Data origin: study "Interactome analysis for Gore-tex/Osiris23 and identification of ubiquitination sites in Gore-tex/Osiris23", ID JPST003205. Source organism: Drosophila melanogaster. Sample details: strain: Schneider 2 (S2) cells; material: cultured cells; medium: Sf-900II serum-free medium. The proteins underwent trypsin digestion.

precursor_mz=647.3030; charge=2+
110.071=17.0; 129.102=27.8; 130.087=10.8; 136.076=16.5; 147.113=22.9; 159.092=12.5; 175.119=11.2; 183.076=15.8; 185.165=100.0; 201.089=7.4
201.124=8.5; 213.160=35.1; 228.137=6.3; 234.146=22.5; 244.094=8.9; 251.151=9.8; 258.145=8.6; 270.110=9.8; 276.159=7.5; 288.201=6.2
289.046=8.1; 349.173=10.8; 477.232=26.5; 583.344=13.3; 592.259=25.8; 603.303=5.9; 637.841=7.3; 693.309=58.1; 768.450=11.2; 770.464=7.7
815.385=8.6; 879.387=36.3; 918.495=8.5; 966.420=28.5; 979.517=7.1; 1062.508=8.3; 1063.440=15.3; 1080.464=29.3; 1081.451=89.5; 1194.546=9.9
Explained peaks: y1 +K 147.113, y5 592.259, y8 +YYY 1081.451, b2 +LV 213.160, y1-H2O 129.102, y1-NH3 130.087, y8-H2O 1063.440, a2 185.165, imm(Y) 136.076
Likeliest peptide: LVYYYNSEDK
Match probability: 0.85
Next best: other, probability 0.15
Calculated monoisotopic mass: 1292.5925 Da; Mass error: -0.8 ppm; Intensity explained: 44%; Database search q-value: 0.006; Protein match: GH19849p (Dmel\CG6656, Q9VD68); Protein positions: 342-351; Taxon: Drosophila melanogaster